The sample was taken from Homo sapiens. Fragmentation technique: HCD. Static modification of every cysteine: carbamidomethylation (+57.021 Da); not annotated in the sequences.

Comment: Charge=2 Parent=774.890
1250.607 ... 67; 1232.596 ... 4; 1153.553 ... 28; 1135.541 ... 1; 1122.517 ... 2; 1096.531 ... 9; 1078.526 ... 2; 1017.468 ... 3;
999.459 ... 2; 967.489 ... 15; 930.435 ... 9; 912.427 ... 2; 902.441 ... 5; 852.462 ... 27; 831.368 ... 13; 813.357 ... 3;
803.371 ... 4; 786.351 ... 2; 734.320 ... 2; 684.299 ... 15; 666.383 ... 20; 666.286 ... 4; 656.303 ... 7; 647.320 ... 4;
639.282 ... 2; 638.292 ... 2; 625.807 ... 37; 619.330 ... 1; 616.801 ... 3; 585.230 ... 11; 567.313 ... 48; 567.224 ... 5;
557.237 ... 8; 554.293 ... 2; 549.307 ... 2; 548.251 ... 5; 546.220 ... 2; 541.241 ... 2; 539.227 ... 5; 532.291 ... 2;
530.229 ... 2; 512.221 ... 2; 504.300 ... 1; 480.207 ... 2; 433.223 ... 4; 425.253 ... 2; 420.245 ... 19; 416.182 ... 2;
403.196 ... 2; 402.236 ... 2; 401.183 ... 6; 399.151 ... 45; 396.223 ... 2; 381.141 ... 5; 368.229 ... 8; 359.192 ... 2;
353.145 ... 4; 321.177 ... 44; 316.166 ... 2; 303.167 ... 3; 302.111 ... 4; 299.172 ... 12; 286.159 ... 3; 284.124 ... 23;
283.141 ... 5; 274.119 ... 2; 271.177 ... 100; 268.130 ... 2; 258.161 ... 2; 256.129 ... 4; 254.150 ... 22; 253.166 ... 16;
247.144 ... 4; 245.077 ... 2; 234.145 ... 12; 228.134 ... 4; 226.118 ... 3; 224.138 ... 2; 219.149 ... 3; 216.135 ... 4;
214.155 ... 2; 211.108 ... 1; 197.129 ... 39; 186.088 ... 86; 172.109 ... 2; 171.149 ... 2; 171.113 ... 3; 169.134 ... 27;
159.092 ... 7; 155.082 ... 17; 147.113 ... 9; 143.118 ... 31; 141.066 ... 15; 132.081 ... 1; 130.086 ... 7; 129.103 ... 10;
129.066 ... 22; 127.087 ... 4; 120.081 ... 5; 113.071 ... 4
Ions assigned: 120.08 immonium F, 127.09 int. PG-CO, 129.07 b2, 129.10 y1-H2O, 130.09 y1-NH3, 143.12 int. GL-CO, 147.11 y1, 155.08 int. PG, 159.09 immonium W, 171.11 int. GL, 186.09 b3, 216.14 y2-H2O, 219.15 int. VF-CO, 234.15 y2, 245.08 int. ED, 247.14 int. VF, 271.18 a4, 274.12 int. DW-CO, 284.12 int. PGE, 299.17 b4, 302.11 int. DW, 303.17 y3-H2O, 321.18 y3, 368.23 a5, 396.22 b5, 399.15 int. PGED, 401.18 int. DWV, 402.24 y4-H2O, 420.25 y4, 433.22 int. WVF, 530.23 int. EDWV, 532.29 int. WVFV, 548.25 int. DWVF, 549.31 y5-H2O, 567.31 y5, 585.23 int. PGEDW, 616.80 y11-H2O(2+), 625.81 y11(2+), 666.38 y6, 684.30 int. PGEDWV, 852.46 y7, 967.49 y8, 1078.53 y9-H2O, 1096.53 y9, 1135.54 y10-H2O, 1153.55 y10, 1232.60 y11-H2O, 1250.61 y11
Top hit: GAGLPGEDWVFVSSK
Match probability: 0.99
Calculated mass: 1547.7620 Da
Explained intensity: 75%
Bonds covered: 13 of 14
Source protein: GDP-L-fucose synthase (GFUS, Q13630)
Residues: 30-44
Organism: Homo sapiens
Measured neutral mass: 1547.765 Da
Stretches of unproven order: G1-A2